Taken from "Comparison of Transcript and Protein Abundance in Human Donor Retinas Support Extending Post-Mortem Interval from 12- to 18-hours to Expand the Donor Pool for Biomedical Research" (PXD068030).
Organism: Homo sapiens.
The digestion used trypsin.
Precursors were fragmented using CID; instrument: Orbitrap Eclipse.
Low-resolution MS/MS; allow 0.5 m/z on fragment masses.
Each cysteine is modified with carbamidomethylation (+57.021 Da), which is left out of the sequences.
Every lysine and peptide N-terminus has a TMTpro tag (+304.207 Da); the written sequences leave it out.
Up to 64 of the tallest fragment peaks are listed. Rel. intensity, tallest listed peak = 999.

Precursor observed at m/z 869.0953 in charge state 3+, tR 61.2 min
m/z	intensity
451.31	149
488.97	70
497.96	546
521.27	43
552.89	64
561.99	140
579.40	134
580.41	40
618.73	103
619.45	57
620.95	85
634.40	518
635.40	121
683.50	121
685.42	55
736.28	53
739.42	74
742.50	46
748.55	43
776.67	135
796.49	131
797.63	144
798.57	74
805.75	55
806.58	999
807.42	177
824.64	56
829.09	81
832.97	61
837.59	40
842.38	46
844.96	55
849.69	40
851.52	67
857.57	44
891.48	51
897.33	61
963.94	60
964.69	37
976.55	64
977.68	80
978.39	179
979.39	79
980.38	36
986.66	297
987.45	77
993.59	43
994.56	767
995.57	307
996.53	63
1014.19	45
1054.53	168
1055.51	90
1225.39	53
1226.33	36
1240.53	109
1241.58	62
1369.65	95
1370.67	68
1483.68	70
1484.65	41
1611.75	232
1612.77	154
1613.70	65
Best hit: SEIPCYWENQPTGCQK
Probability correct: 99%
Molecular formula: C101[13C]14H175N25[15N]4O35S2; Calculated mass: 2604.2598 Da; Error: +1.6 ppm; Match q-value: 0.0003; Observed mass: 2604.264 Da; Order taken from the database: S1-E2, P4-C5, P11-T12
Peak identities:
451.31,y1
497.96,y6^2
521.27,b2
561.99,y7^2
579.40,y2
580.41,y2 13C
618.73,y8^2
620.95,b7^2
634.40,b3
635.40,b3 13C
683.50,y9^2
685.42,b8^2
739.42,y3
742.50,b9^2
776.67,y10^2
796.49,y4
797.63,b10-H2O^2
806.58,b10^2
891.48,b5
976.55,y6-H2O
977.68,y13-H2O^2
986.66,y13^2
994.56,y6
995.57,y6 13C
1014.19,b14^2
1054.53,b6
1055.51,b6 13C
1240.53,b7
1241.58,b7 13C
1369.65,b8
1370.67,b8 13C
1483.68,b9
1484.65,b9 13C
1611.75,b10
1612.77,b10 13C